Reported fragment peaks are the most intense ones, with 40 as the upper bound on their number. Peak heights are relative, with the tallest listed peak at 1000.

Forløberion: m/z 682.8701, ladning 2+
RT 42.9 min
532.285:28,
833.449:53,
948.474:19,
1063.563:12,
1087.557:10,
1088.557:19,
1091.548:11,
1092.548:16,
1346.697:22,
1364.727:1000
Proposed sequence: FLRDPVYAEVR
Assignment confidence: 90%
Calculated mass: 1363.7248 Da
Precursor error: +0.6 ppm
Share of listed intensity explained: 95%
Backbone bonds with an ion: 3 of 10
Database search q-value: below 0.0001
Fragment assignments:
b4 532.285
y7 833.449
y8 948.474
a9 1063.563
y9-NH3 1087.557
b9 1091.548
precursor 1364.727

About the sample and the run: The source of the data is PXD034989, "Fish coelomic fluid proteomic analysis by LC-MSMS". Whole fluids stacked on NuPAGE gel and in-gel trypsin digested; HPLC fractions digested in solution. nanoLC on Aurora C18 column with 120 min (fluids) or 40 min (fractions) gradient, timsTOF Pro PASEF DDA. Cleaved with trypsin. MS/MS acquired on timsTOF Pro.